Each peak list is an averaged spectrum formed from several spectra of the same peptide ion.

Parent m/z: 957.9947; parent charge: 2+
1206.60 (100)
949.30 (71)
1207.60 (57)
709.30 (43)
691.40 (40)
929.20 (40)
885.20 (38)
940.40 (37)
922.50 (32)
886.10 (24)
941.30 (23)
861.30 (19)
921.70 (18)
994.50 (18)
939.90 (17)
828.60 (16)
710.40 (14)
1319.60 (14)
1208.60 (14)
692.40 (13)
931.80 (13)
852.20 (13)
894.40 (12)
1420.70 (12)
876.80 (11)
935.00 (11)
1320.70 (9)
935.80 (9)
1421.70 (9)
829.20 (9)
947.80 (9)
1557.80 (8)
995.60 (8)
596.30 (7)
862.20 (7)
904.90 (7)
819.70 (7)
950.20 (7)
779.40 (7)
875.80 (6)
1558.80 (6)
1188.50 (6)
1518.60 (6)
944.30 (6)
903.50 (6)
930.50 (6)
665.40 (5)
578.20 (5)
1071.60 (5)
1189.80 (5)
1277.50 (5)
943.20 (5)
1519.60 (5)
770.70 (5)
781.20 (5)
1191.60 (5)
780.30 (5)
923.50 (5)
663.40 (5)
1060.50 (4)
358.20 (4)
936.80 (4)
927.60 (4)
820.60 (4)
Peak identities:
b3 358.20
b5-H2O 578.20
b5 596.30
b6-H2O 691.40
b6-H2O M+1 692.40
b6 709.30
b6 M+1 710.40
y13++ 779.40
b14++ 828.60
y14++ 861.30
b15++ 885.20
b8-H2O 903.50
y15++ 929.20
precursor-H2O++ 949.30
y8 994.50
y8 M+1 995.60
y10-H2O 1188.50
y10 1206.60
y10 M+1 1207.60
b11 1277.50
y11 1319.60
y11 M+1 1320.70
y12 1420.70
y12 M+1 1421.70
b13 1518.60
b13 M+1 1519.60
y13 1557.80
y13 M+1 1558.80
Best candidate: GHYHTIPDNLEQLHLK
Assignment confidence: 99%
PTMs: none | Molecular formula: C86H131N25O25 | Theoretical neutral mass: 1913.9748 Da | Intensity explained: 62% | Cleavages seen: 11 of 15 | Order not shown by the fragments: P7-D8, N9-E11, Q12-L13

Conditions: Source organism: Rattus norvegicus. The spectra were recorded with CID fragmentation. Fragment tolerance: 0.5 m/z.